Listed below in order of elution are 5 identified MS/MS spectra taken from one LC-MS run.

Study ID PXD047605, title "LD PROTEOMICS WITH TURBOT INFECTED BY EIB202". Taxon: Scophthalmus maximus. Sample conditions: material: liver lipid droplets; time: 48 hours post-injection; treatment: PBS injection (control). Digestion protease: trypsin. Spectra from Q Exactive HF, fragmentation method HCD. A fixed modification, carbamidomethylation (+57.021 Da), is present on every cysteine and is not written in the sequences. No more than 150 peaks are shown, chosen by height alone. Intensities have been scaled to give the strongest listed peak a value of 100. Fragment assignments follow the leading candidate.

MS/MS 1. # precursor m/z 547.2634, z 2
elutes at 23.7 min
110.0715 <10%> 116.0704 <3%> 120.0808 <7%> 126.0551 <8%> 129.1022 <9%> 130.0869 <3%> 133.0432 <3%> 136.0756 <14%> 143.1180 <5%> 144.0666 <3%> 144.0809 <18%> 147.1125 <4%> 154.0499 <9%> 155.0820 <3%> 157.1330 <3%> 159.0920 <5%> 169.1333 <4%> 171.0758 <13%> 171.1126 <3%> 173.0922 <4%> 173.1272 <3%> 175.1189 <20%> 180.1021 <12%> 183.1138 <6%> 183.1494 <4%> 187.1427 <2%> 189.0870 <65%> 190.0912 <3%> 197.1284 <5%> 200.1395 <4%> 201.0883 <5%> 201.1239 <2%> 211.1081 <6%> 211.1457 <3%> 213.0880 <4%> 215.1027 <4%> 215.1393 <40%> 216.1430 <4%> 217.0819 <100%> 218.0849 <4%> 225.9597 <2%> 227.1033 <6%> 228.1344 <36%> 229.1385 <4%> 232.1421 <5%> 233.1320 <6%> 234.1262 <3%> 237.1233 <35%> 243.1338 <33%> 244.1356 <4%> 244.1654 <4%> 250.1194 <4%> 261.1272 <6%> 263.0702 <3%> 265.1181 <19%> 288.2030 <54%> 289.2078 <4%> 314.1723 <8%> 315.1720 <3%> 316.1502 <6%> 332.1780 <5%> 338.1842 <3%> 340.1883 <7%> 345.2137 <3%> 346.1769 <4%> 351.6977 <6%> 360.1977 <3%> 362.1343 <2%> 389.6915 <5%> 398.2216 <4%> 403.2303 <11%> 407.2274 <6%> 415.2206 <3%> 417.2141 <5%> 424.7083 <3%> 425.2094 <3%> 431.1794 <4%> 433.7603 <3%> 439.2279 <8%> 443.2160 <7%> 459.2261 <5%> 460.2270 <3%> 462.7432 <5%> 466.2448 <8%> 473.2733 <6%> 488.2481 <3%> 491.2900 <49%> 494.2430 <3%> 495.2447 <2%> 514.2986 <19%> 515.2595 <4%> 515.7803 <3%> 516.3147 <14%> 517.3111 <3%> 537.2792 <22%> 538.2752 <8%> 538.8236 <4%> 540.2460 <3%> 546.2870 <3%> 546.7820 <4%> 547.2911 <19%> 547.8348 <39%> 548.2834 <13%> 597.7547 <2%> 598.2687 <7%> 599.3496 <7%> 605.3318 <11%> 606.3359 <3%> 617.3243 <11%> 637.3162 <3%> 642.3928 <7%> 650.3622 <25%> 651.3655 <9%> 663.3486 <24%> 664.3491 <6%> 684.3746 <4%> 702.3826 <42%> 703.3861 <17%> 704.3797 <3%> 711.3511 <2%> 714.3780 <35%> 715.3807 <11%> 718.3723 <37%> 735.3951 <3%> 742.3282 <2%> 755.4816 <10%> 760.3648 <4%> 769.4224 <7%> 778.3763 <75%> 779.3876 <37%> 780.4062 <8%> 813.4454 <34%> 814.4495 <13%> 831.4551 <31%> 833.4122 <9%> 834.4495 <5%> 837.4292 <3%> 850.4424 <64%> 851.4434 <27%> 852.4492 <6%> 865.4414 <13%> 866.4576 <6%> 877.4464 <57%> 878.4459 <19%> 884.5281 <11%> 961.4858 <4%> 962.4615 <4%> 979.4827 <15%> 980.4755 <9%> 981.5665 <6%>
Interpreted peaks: 175.1189 [y(1)]; 288.2030 [y(2)]; 403.2303 [y(3)]; 516.3147 [y(4)]; 663.3486 [y(5)]; 332.1780 [y(5)++]; 778.3763 [y(6)]; 389.6915 [y(6)++]; 877.4464 [y(7)]; 439.2279 [y(7)++]; 217.0819 [b(2)]; 316.1502 [b(3)]; 431.1794 [b(4)]; 599.3496 [y(5)-CH4SO]; 714.3780 [y(6)-CH4SO]; 760.3648 [y(6)-H2O]; 813.4454 [y(7)-CH4SO]; 407.2274 [y(7)-CH4SO++]; 742.3282 [b(7)-CH4SO]; 189.0870 [a(2)]; 190.0912 [a(2) M+1]; 218.0849 [b(2) M+1]; 289.2078 [y(2) M+1]; 664.3491 [y(5) M+1]; 715.3807 [y(6)-CH4SO M+1]; 814.4495 [y(7)-CH4SO M+1]; 878.4459 [y(7) M+1]
Top candidate: SEVDM[Oxidation]LDIR (99%)
Elemental formula: C44H76N12O18S
Precursor mass error: +0.1 ppm
Probably mixed in: LNYPPYTPK [z=2] - 147.1125 [y(1)]; 228.1344 [b(2)]; 244.1654 [y(2)]; 345.2137 [y(3)]; 488.2481 [b(4)]; 605.3318 [y(5)]; 702.3826 [y(6)]; 865.4414 [y(7)]; 979.4827 [y(8)]

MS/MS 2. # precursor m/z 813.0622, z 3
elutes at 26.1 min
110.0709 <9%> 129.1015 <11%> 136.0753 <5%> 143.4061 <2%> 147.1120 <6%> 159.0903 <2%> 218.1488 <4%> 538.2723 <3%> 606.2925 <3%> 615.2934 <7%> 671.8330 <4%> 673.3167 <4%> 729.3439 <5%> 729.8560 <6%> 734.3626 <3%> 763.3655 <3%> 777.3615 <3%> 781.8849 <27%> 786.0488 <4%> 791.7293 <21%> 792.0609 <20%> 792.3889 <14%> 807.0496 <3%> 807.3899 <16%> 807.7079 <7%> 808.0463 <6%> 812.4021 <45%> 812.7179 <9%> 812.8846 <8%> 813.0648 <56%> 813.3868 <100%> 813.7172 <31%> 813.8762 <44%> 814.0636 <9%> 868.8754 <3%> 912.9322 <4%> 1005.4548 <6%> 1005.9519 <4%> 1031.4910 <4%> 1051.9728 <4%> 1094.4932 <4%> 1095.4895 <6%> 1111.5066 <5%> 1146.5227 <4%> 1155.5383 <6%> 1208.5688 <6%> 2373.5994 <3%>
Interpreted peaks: 147.1120 [y(1)]; 218.1488 [y(2)]; 734.3626 [y(7)]; 1095.4895 [y(10)]; 1208.5688 [y(11)]; 673.3167 [y(12)++]; 1031.4910 [y(19)++]; 1111.5066 [y(20)++]; 777.3615 [b(7)]; 615.2934 [b(11)++]; 671.8330 [b(12)++]; 729.3439 [b(13)++]; 129.1015 [y(1)-H2O]; 1146.5227 [y(21)-NH3++]; 606.2925 [b(11)-H2O++]; 1051.9728 [b(19)-H2O++]; 807.0496 [parent-H2O+++]; 807.3899 [parent-NH3+++]; 110.0709 [immonium H]
Top candidate: KSCSSNLLTTHLDVM[Oxidation]SQDSVAK (90%)
Elemental formula: C99H169N29O38S2
Precursor mass error: +0.9 ppm
Protein match: Dehydrogenase/reductase 9 (DHRS9, A0A2U9AVC4)

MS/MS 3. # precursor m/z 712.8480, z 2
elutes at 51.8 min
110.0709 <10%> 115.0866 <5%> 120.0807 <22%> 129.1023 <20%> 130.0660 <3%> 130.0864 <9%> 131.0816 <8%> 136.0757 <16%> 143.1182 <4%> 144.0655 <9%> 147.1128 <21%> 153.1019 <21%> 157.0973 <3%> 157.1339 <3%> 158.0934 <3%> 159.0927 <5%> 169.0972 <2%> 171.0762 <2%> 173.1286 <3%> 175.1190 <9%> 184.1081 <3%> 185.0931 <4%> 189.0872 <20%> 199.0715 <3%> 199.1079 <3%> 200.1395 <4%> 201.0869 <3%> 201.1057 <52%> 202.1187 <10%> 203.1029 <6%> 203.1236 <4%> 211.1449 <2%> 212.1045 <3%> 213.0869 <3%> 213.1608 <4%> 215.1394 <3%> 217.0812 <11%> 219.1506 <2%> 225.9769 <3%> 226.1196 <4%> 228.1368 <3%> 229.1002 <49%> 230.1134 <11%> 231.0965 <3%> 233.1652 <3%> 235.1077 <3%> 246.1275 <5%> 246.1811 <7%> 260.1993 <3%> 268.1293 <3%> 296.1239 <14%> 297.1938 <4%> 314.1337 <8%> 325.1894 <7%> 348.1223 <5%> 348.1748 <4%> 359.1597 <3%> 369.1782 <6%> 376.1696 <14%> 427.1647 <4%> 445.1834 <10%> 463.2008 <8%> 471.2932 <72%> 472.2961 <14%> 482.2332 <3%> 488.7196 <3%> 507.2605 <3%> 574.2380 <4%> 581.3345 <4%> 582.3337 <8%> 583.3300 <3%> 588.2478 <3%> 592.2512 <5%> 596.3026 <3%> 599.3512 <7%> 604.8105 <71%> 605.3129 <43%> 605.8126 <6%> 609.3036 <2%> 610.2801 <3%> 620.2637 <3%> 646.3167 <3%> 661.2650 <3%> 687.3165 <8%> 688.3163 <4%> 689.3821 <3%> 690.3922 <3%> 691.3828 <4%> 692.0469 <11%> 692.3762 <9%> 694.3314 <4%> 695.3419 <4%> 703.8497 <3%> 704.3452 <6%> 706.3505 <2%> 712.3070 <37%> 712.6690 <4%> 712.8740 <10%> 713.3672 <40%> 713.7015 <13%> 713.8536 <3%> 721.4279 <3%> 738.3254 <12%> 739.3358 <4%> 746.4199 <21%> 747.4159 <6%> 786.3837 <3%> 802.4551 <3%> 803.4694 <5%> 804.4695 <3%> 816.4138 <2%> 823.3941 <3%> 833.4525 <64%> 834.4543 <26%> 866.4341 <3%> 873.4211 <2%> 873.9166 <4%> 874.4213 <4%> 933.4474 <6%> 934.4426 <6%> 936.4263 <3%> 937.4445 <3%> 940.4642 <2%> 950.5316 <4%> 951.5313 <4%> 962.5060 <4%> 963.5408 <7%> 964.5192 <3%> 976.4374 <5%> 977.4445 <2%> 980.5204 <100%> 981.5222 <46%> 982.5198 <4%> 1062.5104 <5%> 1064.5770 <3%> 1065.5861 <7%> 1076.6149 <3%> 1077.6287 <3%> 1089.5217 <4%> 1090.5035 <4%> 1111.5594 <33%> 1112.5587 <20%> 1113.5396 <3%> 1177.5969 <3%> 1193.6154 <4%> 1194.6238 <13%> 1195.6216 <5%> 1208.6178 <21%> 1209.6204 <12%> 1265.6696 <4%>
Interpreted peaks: 147.1128 [y(1)]; 246.1811 [y(2)]; 471.2932 [y(5)]; 599.3512 [y(6)]; 746.4199 [y(7)]; 833.4525 [y(8)]; 980.5204 [y(9)]; 1111.5594 [y(10)]; 1208.6178 [y(11)]; 604.8105 [y(11)++]; 217.0812 [b(2)]; 314.1337 [b(3)]; 129.1023 [y(1)-H2O]; 130.0864 [y(1)-NH3]; 962.5060 [y(9)-H2O]; 596.3026 [y(11)-NH3++]; 199.0715 [b(2)-H2O]; 296.1239 [b(3)-H2O]; 427.1647 [b(4)-H2O]; 574.2380 [b(5)-H2O]; 661.2650 [b(6)-H2O]; 189.0872 [a(2)]; 703.8497 [parent-H2O++]; 199.1079 [int TP]; 201.1057 [int PM-CO]; 226.1196 [int QP]; 229.1002 [int PM]; 235.1077 [int FS]; 325.1894 [int PGAV]; 376.1696 [int PMF]; 463.2008 [int PMFS]; 738.3254 [int PMFSFQ]; 120.0807 [immonium F]; 472.2961 [y(5) M+1]; 605.3129 [y(11)++ M+1]; 605.8126 [y(11)++ M+2]; 834.4543 [y(8) M+1]; 981.5222 [y(9) M+1]; 982.5198 [y(9) M+2]; 1112.5587 [y(10) M+1]; 1209.6204 [y(11) M+1]
Top candidate: DTPMFSFQPGAVK (99%)
Elemental formula: C65H97N15O19S
Precursor mass error: +0.6 ppm

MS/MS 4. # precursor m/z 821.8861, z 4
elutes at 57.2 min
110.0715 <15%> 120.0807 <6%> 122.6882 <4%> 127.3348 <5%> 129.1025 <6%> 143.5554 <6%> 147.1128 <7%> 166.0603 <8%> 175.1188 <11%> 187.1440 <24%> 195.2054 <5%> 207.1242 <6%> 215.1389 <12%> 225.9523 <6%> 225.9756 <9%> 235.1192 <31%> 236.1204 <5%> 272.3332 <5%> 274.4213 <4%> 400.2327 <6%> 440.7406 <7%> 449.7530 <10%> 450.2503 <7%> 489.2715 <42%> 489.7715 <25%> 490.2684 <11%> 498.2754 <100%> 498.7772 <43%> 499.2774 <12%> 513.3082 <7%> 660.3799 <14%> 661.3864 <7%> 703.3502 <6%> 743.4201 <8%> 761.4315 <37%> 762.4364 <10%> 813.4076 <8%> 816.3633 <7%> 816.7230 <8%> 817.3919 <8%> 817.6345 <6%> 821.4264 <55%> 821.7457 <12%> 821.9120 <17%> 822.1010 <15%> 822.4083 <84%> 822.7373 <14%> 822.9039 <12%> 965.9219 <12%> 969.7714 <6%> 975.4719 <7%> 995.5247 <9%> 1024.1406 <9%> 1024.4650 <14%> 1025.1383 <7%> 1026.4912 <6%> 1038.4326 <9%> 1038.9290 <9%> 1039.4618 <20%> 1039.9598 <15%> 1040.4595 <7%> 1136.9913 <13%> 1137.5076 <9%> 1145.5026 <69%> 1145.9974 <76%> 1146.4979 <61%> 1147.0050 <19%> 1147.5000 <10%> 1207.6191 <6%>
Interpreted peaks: 175.1188 [y(1)]; 400.2327 [y(3)]; 513.3082 [y(4)]; 660.3799 [y(5)]; 761.4315 [y(6)]; 449.7530 [y(7)++]; 995.5247 [y(8)]; 498.2754 [y(8)++]; 1207.6191 [y(10)]; 1024.1406 [y(25)+++]; 215.1389 [b(2)]; 965.9219 [b(16)++]; 1039.4618 [b(17)++]; 1145.5026 [b(19)++]; 743.4201 [y(6)-H2O]; 440.7406 [y(7)-H2O++]; 489.2715 [y(8)-H2O++]; 1136.9913 [b(19)-NH3++]; 187.1440 [a(2)]; 817.3919 [parent-H2O++++]; 817.6345 [parent-NH3++++]; 207.1242 [int PH-CO]; 235.1192 [int PH]; 110.0715 [immonium H]; 120.0807 [immonium F]; 236.1204 [int PH M+1]; 450.2503 [y(7)++ M+1]; 489.7715 [y(8)-H2O++ M+1]; 490.2684 [y(8)-H2O++ M+2]; 498.7772 [y(8)++ M+1]; 499.2774 [y(8)++ M+2]; 661.3864 [y(5) M+1]; 762.4364 [y(6) M+1]; 1039.9598 [b(17)++ M+1]; 1040.4595 [b(17)++ M+2]; 1145.9974 [b(19)++ M+1]; 1146.4979 [b(19)++ M+2]; 1147.0050 [b(19)++ M+3]
Top candidate: TLFQLCHYAVSNDEDHFPDPHTFIPQR (90%)
Elemental formula: C148H210N40O44S
Precursor mass error: +0.2 ppm

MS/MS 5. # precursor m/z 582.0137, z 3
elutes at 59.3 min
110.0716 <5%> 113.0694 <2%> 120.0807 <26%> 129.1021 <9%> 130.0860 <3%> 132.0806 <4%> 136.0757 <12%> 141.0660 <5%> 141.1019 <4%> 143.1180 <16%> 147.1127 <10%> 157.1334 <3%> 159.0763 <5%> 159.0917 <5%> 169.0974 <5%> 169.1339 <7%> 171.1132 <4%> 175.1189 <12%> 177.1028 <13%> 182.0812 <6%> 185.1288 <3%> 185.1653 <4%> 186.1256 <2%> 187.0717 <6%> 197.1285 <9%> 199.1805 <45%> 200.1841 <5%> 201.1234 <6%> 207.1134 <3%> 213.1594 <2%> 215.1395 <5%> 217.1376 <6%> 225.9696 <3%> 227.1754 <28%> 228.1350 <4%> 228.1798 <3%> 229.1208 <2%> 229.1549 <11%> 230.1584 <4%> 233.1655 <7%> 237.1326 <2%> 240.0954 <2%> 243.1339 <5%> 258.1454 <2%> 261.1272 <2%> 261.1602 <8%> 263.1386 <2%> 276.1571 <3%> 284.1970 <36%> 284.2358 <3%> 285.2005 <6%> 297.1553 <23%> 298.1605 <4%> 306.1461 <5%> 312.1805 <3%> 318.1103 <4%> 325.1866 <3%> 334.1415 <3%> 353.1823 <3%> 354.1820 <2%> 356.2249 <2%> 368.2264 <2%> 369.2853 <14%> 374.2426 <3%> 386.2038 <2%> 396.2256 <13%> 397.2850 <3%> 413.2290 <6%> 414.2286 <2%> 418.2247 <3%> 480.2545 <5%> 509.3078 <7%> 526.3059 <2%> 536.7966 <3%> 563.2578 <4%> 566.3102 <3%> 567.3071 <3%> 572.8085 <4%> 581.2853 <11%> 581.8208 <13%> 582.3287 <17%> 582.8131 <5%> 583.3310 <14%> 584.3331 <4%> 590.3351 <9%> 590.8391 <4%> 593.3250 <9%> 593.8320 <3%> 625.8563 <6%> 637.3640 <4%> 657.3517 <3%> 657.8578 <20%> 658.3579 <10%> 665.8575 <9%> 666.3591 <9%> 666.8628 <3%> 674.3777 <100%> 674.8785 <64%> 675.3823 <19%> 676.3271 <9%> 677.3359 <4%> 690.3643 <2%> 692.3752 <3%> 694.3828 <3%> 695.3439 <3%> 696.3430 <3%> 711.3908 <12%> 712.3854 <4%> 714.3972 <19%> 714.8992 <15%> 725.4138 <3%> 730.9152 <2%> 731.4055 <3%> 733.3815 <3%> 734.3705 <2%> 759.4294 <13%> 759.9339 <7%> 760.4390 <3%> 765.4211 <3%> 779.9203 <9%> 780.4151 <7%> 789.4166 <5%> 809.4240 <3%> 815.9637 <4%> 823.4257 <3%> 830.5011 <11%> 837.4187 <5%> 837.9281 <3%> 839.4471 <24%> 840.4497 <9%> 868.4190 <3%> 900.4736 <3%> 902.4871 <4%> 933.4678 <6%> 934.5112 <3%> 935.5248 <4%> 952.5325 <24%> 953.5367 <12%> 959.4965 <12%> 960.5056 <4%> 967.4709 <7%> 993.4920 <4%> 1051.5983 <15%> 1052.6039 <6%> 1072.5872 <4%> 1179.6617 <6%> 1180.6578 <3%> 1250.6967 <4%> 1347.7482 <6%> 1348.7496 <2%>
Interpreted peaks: 175.1189 [y(1)]; 312.1805 [y(2)]; 413.2290 [y(3)]; 207.1134 [y(3)++]; 526.3059 [y(4)]; 711.3908 [y(6)]; 839.4471 [y(7)]; 952.5325 [y(8)]; 1051.5983 [y(9)]; 1179.6617 [y(10)]; 590.3351 [y(10)++]; 1250.6967 [y(11)]; 625.8563 [y(11)++]; 1347.7482 [y(12)]; 674.3777 [y(12)++]; 730.9152 [y(13)++]; 759.4294 [y(14)++]; 815.9637 [y(15)++]; 227.1754 [b(2)]; 284.1970 [b(3)]; 397.2850 [b(4)]; 566.3102 [y(5)-NH3]; 934.5112 [y(8)-H2O]; 665.8575 [y(12)-NH3++]; 199.1805 [a(2)]; 369.2853 [a(4)]; 141.1019 [int PA-CO]; 143.1180 [int LG-CO]; 169.0974 [int PA]; 171.1132 [int LG]; 185.1653 [int VL-CO]; 197.1285 [int LT-H2O]; 213.1594 [int VL]; 215.1395 [int LT]; 228.1350 [int QV]; 297.1553 [int PAQ]; 396.2256 [int PAQV]; 509.3078 [int PAQVL]; 637.3640 [int PAQVLQ]; 110.0716 [immonium H]; 200.1841 [a(2) M+1]; 228.1798 [b(2) M+1]; 285.2005 [b(3) M+1]; 298.1605 [int PAQ M+1]; 414.2286 [y(3) M+1]; 590.8391 [y(10)++ M+1]; 666.3591 [y(12)-NH3++ M+1]; 666.8628 [y(12)-NH3++ M+2]; 674.8785 [y(12)++ M+1]; 675.3823 [y(12)++ M+2]; 759.9339 [y(14)++ M+1]; 760.4390 [y(14)++ M+2]; 840.4497 [y(7) M+1]; 953.5367 [y(8) M+1]; 1052.6039 [y(9) M+1]; 1180.6578 [y(10) M+1]; 1348.7496 [y(12) M+1]
Top candidate: LLGIPAQVLQQGLTHR (99%)
Elemental formula: C78H134N24O21
Precursor mass error: +2.1 ppm